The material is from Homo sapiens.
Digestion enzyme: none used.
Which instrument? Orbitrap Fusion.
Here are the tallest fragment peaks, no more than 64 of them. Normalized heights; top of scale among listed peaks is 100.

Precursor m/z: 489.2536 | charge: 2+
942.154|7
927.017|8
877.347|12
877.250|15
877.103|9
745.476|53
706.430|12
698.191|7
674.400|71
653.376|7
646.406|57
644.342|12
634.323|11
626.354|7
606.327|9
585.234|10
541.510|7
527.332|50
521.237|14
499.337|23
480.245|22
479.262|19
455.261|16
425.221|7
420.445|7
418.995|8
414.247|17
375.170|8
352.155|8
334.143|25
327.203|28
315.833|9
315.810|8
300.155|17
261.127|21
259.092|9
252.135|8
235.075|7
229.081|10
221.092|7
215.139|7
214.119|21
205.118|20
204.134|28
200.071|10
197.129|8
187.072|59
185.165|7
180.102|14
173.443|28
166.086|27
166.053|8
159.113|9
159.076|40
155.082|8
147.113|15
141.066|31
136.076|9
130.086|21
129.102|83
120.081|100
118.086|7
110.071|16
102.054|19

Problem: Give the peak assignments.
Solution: 187.07 is b2+ | 159.08 is a2+ | 334.14 is y3-H2O+ | 480.25 is prec-H2O++ | 205.12 is y2+ | 102.05 is imm(E) | 300.16 is b3+ | 352.16 is y3+ | 118.09 is y1+ | 626.35 is b6+

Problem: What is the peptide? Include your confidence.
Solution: GEIVNLM(ox)SV
Probability: 98%